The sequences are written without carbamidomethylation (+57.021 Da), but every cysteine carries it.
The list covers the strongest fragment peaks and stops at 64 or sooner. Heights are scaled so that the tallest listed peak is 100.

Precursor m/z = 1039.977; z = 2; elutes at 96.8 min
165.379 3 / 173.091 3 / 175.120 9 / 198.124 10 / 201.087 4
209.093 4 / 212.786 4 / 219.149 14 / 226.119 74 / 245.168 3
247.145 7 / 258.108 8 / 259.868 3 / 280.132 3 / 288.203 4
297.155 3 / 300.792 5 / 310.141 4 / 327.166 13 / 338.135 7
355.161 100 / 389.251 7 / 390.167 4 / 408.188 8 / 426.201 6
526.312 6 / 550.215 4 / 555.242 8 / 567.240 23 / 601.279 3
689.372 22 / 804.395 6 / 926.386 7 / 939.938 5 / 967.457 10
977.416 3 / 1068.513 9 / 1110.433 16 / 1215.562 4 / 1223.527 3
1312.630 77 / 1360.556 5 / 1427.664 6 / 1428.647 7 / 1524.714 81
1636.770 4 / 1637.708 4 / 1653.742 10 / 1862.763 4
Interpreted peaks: 173.09 a2, 175.12 y1, 198.12 int PQ-CO, 201.09 b2, 226.12 int PQ, 258.11 int QE, 280.13 b3-H2O, 288.20 y2, 297.16 int APQ, 310.14 int PDP, 355.16 int PQE, 389.25 y3, 408.19 b4-H2O, 426.20 b4, 526.31 y4, 555.24 b5, 567.24 int PQEPD, 689.37 y5, 804.40 y6, 939.94 y15^2, 967.46 y7, 1068.51 y8, 1312.63 y10, 1427.66 y11, 1524.71 y12, 1653.74 y13
Peptide candidates: {"EAPQEPDPFTYDYHTLR": 0.99}
Theoretical neutral mass: 2077.9381 Da
Matched intensity: 79%
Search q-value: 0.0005

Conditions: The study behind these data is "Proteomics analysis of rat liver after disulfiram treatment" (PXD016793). The sample analysed here came from Rattus norvegicus. Sample details: strain: Sprague-Dawley; material: liver; treatment: disulfiram; dose: 100 mg/kg body weight; medium: standard diet; time: 12 weeks. Proteins were proteolysed with trypsin. Instrument: Q Exactive, HCD.